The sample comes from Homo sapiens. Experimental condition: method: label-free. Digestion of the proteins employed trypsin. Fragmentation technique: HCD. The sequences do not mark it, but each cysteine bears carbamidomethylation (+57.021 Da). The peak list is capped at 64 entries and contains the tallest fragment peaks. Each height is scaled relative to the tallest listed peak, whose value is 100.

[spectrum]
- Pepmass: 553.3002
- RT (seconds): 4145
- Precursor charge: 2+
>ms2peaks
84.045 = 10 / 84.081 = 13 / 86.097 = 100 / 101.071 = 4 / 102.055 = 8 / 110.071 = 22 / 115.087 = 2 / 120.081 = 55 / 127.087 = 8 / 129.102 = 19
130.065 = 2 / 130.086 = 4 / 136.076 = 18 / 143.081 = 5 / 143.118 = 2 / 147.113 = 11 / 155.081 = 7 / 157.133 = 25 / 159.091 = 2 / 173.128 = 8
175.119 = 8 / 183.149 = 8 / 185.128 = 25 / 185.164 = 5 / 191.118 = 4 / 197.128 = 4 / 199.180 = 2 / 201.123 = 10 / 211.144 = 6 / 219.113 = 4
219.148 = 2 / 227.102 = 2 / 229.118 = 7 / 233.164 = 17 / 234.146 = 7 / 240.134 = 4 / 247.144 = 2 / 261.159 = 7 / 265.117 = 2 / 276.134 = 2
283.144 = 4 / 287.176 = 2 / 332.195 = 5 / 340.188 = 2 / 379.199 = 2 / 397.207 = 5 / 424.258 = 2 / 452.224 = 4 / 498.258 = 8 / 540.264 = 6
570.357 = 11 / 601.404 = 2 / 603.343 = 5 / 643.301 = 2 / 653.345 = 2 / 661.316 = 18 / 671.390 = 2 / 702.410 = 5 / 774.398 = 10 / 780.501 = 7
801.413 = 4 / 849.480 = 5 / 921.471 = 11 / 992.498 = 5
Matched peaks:
- y1, 147.113
- y2, 234.146
- y3, 397.207
- y4, 498.258
- y5, 661.316
- y6, 774.398
- y7, 921.471
- y8, 992.498
- b2, 185.128
- b3, 332.195
- y1-18, 129.102
- y1-17, 130.086
- y3-18, 379.199
- y5-18, 643.301
- a2, 157.133
- internal-AF-28, 191.118
- internal-AF, 219.113
- internal-FL-28, 233.164
- internal-FL, 261.159
- internal-YT, 265.117
- imm K-17, 84.081
- imm L/I, 86.097
- imm F, 120.081
- imm Y, 136.076
Call: LAFLYTYSK
Confidence: 99%
Could also be: none
Molecular formula: C55H80N10O14; Theoretical neutral mass: 1104.5855 Da; Mass error: +0.3 ppm; Explained intensity: 65%; Source protein: Calcineurin-binding protein cabin-1 (CABIN1, Q9Y6J0); Measured neutral mass: 1104.586 Da; Order not shown by the fragments: none